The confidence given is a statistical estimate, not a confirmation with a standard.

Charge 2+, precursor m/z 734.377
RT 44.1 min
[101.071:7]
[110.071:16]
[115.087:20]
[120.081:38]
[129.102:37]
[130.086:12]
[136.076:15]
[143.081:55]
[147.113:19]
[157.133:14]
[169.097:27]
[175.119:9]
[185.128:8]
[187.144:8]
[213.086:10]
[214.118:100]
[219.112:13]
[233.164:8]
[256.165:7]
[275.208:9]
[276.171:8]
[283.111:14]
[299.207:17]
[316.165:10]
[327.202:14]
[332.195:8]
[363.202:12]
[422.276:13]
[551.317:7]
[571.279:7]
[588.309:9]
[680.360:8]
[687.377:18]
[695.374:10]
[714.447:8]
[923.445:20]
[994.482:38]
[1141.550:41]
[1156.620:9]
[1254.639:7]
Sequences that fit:
#1 AAALFANEEEFKK - almost certain
Elemental formula: C67H102N16O21
Theoretical neutral mass: 1466.7405 Da
Bond coverage: 10 of 12
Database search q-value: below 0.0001
Protein: LD30155p (lost, Q9VN21)
Taxon: Drosophila melanogaster
Neutral mass: 1466.739 Da
Ion assignments: a2 (115.087) | imm(F) (120.081) | y1-18 (129.102) | y1-17 (130.086) | b2 (143.081) | y1 (147.113) | AL-28 internal (157.133) | AL internal (185.128) | b3 (214.118) | FA internal (219.112) | AAL internal (256.165) | y2 (275.208) | FK internal (276.171) | a4 (299.207) | b4 (327.202) | ALF internal (332.195) | y3 (422.276) | y4 (551.317) | y9^2 (571.279) | y5 (680.360) | y7 (923.445) | y8 (994.482) | y9 (1141.550) | y10 (1254.639)

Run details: The sample was sourced from Drosophila melanogaster. The protease here was trypsin. Instrument: Q Exactive, HCD.